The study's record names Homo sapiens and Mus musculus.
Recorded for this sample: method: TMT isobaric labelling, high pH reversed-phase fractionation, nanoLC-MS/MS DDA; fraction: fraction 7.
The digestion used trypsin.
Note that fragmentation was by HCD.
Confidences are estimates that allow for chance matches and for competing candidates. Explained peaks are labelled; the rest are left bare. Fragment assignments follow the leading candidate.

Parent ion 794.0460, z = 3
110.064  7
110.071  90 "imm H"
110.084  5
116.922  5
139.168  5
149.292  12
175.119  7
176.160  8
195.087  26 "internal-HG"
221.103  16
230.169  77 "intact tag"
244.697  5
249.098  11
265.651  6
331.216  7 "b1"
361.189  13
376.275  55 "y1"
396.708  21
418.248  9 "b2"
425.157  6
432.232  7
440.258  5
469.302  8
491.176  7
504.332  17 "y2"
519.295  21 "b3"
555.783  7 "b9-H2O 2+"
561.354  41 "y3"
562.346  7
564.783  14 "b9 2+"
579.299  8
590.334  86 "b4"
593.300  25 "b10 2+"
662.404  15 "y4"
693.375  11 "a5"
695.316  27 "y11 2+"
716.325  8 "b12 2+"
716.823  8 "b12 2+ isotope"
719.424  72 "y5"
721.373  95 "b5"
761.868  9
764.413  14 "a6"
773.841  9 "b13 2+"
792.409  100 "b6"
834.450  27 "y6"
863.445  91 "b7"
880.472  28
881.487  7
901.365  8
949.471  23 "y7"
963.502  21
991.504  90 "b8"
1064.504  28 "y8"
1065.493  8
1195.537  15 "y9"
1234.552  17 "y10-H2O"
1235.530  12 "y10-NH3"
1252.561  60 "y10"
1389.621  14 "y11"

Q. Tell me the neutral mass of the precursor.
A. M = (m/z − 1.00728) × 3 = 2379.116 Da.

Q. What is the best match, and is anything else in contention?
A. (tmt)-TSTAMAAQHGMDDDGTGQK(tmt) (almost certain)

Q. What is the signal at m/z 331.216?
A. Assignment for m/z 331.216: b1, i.e. the first residue (T), charge 1+.

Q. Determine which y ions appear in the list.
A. y1, y2, y3, y4, y5, y6, y7, y8, y9, y10 and y11.

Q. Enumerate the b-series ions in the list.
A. b1, b2, b3, b4, b5, b6, b7, b8, b9, b10, b12 and b13.